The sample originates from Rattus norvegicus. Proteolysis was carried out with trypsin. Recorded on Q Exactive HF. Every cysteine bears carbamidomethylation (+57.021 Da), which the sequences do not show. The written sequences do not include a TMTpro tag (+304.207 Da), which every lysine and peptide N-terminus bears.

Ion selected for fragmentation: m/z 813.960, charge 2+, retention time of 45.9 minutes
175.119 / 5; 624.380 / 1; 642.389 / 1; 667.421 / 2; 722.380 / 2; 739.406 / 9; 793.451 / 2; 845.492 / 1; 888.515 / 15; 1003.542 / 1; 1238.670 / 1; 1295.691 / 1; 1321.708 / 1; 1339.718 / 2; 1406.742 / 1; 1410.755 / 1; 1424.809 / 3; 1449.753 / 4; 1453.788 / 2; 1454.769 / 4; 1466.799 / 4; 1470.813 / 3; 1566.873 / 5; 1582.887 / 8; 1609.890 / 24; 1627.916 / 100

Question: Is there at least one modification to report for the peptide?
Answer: Modifications to report: none.

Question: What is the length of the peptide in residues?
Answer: The peptide has 11 residues.

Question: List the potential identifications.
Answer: YRDPTTVTTLR
Match confidence: high, 99%

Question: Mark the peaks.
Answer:
  888.515 y8
  739.406 b3
  175.119 y1
  722.380 b3-NH3
  1339.718 b9
  1003.542 y9
  1321.708 b9-H2O
  1238.670 b8
  624.380 b2

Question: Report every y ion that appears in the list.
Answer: y1, y8 and y9.

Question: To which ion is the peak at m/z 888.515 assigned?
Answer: That's y8 at m/z 888.515, in other words the last 8 residues (PTTVTTLR), charge 1+.

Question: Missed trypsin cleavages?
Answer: Cleavage was missed after R2, for a total of 1.

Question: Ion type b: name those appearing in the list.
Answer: b2, b3, b8 and b9.